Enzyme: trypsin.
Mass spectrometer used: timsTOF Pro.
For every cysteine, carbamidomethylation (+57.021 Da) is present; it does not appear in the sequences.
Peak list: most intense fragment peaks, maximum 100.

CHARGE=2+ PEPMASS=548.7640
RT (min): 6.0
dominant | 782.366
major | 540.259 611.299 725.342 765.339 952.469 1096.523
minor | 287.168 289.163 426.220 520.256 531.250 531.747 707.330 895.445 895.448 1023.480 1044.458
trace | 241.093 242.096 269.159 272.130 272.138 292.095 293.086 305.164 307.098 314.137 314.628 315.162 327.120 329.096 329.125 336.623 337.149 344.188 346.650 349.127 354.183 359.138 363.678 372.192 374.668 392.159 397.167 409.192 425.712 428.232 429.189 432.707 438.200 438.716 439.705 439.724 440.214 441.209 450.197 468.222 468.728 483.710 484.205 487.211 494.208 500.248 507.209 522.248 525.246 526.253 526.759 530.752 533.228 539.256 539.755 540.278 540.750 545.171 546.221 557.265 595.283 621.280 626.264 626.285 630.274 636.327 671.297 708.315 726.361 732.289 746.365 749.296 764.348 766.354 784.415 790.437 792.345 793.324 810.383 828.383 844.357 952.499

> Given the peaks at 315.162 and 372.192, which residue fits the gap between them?
Here the gap is 57.030, a match for glycine (G) with its residue mass of 57.021.

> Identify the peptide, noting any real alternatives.
1. GSGIGNANHNR, 0.99

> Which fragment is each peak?
782.366 (y7); 1096.523 (precursor); 540.259 (y4); 952.469 (y9); 725.342 (y6); 611.299 (y5); 765.339 (y7-NH3); 426.220 (y3); 289.163 (y2); 520.256 (y10(2+)); 895.448 (y8); 539.755 (precursor-H2O(2+)); 272.138 (y2-NH3); 708.315 (y6-NH3); 468.222 (b6-H2O); 409.192 (y3-NH3); 522.248 (y4-H2O); 354.183 (b5-H2O); 557.265 (b7); 372.192 (b5); 539.256 (b7-H2O); 315.162 (b4)

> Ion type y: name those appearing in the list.
y2, y3, y4, y5, y6, y7, y8, y9 and y10.

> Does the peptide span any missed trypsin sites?
None.